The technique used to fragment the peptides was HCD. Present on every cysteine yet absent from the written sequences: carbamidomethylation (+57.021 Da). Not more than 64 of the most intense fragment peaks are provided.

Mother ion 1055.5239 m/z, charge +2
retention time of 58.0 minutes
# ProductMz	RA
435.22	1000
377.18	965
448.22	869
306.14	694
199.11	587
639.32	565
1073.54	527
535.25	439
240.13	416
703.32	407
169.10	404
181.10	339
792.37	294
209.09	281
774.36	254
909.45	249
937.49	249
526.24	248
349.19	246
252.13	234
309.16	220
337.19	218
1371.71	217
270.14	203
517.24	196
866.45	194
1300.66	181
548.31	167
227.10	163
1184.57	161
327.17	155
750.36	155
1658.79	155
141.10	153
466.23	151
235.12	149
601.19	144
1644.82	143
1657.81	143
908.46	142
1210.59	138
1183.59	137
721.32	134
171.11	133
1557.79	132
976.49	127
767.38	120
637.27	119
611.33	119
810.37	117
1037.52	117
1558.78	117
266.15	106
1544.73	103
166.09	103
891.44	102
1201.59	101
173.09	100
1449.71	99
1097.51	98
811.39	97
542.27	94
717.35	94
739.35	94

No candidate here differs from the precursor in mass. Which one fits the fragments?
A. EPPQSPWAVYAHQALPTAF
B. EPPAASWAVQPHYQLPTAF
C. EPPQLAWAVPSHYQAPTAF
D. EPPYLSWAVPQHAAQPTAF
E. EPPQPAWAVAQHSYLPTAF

B
Match counts for b and y ions: 4 for A, 16 for B, 3 for C, 3 for D and 5 for E.

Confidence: very strong
Matched peaks:
| m/z | ion |
|---|---|
| 166.09 | y1 |
| 435.22 | y4 |
| 548.31 | y5 |
| 976.49 | y8 |
| 1073.54 | y9 |
| 1201.59 | y10 |
| 1300.66 | y11 |
| 1371.71 | y12 |
| 1557.79 | y13 |
| 1644.82 | y14 |
| 227.10 | b2 |
| 466.23 | b5 |
| 739.35 | b7 |
| 810.37 | b8 |
| 909.45 | b9 |
| 1037.52 | b10 |
| 1183.59 | y10-H2O |
| 1184.57 | y10-NH3 |
| 209.09 | b2-H2O |
| 306.14 | b3-H2O |
| 377.18 | b4-H2O |
| 448.22 | b5-H2O |
| 535.25 | b6-H2O |
| 721.32 | b7-H2O |
| 792.37 | b8-H2O |
| 891.44 | b9-H2O |
| 1544.73 | b14-H2O |
| 1657.81 | b15-H2O |
| 1658.79 | b15-NH3 |
| 199.11 | a2 |
| 141.10 | int(PA-CO) |
| 169.10 | int(PA) |
| 171.11 | int(AV) |
| 173.09 | int(TA) |
| 235.12 | int(PH) |
| 240.13 | int(PAA) |
| 252.13 | int(PTA-H2O) |
| 266.15 | int(PPA) |
| 270.14 | int(PTA) |
| 337.19 | int(PPAA) |
| 526.24 | int(QPHY) |
| 542.27 | int(HYQL) |
| 639.32 | int(PHYQL) |